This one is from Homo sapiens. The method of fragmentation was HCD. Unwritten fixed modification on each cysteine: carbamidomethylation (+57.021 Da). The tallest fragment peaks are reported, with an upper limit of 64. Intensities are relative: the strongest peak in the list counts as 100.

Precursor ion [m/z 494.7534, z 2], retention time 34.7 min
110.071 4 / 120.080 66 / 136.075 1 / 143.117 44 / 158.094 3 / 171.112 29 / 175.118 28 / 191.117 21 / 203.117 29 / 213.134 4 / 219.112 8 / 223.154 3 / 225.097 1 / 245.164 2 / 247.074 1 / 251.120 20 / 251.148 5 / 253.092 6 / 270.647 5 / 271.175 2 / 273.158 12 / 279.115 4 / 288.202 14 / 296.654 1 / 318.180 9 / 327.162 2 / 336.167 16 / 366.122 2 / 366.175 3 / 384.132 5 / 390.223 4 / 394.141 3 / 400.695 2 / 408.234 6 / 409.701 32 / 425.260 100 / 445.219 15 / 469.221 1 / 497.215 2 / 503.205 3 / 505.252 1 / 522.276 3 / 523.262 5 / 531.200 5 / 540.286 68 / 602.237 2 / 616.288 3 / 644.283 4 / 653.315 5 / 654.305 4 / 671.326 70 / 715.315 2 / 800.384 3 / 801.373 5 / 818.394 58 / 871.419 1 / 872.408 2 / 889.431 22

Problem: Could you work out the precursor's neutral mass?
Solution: Applying (m/z − 1.00728) × 2 yields 987.492 Da.

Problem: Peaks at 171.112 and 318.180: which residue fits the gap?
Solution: The spacing comes out at 147.068. That corresponds to phenylalanine (F), residue mass 147.068.

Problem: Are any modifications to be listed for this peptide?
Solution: No.

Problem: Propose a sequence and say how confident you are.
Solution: VAFMDHIR (almost certain, 99%)

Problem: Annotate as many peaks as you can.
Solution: y3 425.260, y5 671.326, y4 540.286, F immonium 120.080, y6 818.394, a2 143.117, y6^2 409.701, b2 171.112, y1 175.118, y7 889.431, int AF-CO 191.117, int FM-CO 251.120, y5^2 336.167, y7^2 445.219, y2 288.202, b3 318.180, int AF 219.112, int DH 253.092, y3-NH3 408.234, y4-NH3 523.262, int MDH 384.132, int FMDH 531.200, y5-H2O 653.315, int HI 251.148, y6-NH3 801.373, y4^2 270.647, y5-NH3 654.305, int FM 279.115, H immonium 110.071, y6-H2O 800.384, y4-H2O 522.276, int DHI 366.175, int HI-CO 223.154, int FMD 394.141, y1-NH3 158.094, y5-H2O^2 327.162, int MDHI 497.215, y2-NH3 271.175, y7-NH3 872.408, y6-H2O^2 400.695, y7-H2O 871.419, int DH-CO 225.097, int MD 247.074

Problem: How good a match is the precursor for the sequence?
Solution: Taking 494.7553 as the calculated m/z, the error equals -3.8 ppm.

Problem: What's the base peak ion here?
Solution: The peak at m/z 425.260 is y3: the last 3 residues (HIR), charge 1+.